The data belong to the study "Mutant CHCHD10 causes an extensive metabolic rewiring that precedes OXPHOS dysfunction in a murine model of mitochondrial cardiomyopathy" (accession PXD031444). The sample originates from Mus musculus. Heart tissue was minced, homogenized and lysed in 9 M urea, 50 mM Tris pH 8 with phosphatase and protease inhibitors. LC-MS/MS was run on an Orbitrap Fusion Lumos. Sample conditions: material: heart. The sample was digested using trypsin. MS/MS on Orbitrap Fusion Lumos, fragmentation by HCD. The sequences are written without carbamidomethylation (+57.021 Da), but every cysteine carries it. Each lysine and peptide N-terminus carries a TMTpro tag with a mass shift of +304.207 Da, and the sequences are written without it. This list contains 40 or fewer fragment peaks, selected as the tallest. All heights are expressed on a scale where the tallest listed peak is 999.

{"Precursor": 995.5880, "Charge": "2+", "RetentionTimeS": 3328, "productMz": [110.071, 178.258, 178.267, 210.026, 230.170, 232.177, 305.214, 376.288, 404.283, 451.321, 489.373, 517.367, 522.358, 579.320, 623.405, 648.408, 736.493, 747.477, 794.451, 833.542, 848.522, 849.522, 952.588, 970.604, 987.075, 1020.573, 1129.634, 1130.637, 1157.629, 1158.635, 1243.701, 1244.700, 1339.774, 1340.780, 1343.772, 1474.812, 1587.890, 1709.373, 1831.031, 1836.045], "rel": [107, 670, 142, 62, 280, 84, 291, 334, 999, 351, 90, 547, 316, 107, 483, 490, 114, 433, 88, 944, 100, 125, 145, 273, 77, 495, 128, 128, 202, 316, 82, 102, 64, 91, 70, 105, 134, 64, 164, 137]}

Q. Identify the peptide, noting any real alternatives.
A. VIMVTGDHPITAK
Confidence: 99%

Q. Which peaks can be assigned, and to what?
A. y1 = 451.321, y2 = 522.358, y3 = 623.405, y4 = 736.493, y5 = 833.542, y6 = 970.604, y9 = 1243.701, b1 = 404.283, b2 = 517.367, b3 = 648.408, b4 = 747.477, b5 = 848.522, b7 = 1020.573, b8 = 1157.629, b8++ = 579.320, y6-H2O = 952.588, a1 = 376.288, a2 = 489.373, a8 = 1129.634, p-NH3++ = 987.075, immonium H = 110.071, whole tag = 305.214, a8 iso1 = 1130.637, y9 iso1 = 1244.700

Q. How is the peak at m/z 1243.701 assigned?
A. The peak at m/z 1243.701 belongs to y9, i.e. the last 9 residues (TGDHPITAK), charge 1+.